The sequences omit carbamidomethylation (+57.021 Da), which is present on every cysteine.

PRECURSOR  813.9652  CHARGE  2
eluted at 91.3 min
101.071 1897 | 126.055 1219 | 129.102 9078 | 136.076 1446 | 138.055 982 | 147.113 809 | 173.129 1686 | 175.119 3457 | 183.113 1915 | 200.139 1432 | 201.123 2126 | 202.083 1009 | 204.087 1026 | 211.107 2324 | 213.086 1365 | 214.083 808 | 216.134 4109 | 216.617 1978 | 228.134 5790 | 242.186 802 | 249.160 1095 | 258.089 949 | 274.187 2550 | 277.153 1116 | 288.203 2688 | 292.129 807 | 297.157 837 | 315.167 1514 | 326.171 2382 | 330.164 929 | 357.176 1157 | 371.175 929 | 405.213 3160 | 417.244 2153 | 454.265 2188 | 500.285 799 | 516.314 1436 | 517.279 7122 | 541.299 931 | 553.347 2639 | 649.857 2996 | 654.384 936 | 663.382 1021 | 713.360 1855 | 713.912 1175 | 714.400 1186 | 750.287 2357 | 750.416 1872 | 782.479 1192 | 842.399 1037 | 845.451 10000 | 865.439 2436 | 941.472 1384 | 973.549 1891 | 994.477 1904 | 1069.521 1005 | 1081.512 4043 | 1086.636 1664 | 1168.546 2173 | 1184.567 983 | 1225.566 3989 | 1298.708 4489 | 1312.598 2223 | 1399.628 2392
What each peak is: y1 +R = 175.119 | y2 +V = 274.187 | y4 +PE = 500.285 | y7 +PFT = 845.451 | y8 +K = 973.549 | y9 +L = 1086.636 | y11 +PD = 1298.708 | y11++ = 649.857 | y12++ +K = 713.912 | b2 +IS = 201.123 | b5 +KPD = 541.299 | b6 +L = 654.384 | b7 +K = 782.479 | b2-H2O = 183.113 | a2 = 173.129 | int(PDL) = 326.171 | int(KPDL) = 454.265
Proposed sequence: ISKPDLKPFTPEVR, probability 99%
Formula: C75H123N19O21
Precursor error: +1.1 ppm
Matched intensity: 31%
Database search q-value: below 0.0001
Protein's organism: Homo sapiens
Neutral mass: 1625.916 Da
Stretches of unproven order: I1-S2, P4-D5, P8-T10, P11-E12
Likely also present: LNSSGSSEDSFVEIR (2+), giving b2 = 228.134 | y2 = 288.203 | b3 = 315.167 | y3 = 417.244 | y4 = 516.314 | y5 = 663.382 | y6 = 750.416 | y7 = 865.439 | y9 = 1081.512 | y10 = 1168.546 | y11 = 1225.566 | y12 = 1312.598 | y13 = 1399.628

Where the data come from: Sampled organism(s): Homo sapiens. Sample conditions: material: brain tissue; clinical group: idiopathic Parkinson's disease. Cleavage enzyme: trypsin. Run on Q Exactive HF, fragmented with HCD.